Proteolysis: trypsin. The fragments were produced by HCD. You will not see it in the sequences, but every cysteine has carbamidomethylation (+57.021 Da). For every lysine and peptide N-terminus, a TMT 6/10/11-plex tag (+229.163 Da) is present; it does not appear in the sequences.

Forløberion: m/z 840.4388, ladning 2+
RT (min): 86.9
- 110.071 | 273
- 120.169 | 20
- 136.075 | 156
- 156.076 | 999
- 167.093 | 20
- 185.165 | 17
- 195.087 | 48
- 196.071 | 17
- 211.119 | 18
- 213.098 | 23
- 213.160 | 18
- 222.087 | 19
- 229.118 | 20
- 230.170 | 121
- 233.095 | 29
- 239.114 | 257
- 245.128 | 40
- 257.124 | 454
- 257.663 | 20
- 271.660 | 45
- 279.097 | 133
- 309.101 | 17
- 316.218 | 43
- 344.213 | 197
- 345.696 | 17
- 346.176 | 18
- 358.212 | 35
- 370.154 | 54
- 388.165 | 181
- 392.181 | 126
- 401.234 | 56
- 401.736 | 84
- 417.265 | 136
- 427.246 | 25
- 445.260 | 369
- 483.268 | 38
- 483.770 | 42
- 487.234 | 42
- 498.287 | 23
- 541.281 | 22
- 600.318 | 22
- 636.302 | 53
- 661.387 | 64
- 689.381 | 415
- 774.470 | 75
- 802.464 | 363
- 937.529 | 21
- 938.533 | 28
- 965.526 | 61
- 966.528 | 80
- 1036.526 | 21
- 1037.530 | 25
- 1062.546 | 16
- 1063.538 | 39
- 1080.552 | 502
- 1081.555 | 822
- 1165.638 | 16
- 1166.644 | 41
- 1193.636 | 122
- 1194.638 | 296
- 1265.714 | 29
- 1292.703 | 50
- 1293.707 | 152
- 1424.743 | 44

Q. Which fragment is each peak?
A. [(110.071, "immonium H"), (136.075, "immonium Y"), (156.076, "y1"), (185.165, "internal LV-CO"), (213.160, "internal LV"), (229.118, "internal DL"), (230.170, "intact tag"), (233.095, "internal MT"), (239.114, "y2-H2O"), (245.128, "internal PF"), (257.124, "y2"), (279.097, "internal YD"), (316.218, "a1"), (344.213, "b1"), (346.176, "internal TPF"), (358.212, "internal PFL"), (370.154, "y3-H2O"), (388.165, "y3"), (392.181, "internal LYD"), (417.265, "a2"), (427.246, "b2-H2O"), (445.260, "b2"), (487.234, "y4"), (600.318, "y5"), (636.302, "internal PFLYD"), (661.387, "a4"), (689.381, "b4"), (774.470, "a5"), (802.464, "b5"), (937.529, "a6"), (965.526, "b6"), (1062.546, "b7-H2O"), (1063.538, "b7-NH3"), (1080.552, "b7"), (1165.638, "a8"), (1193.636, "b8"), (1292.703, "b9")]

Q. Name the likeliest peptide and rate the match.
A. NTPFLYDLVMTH 99%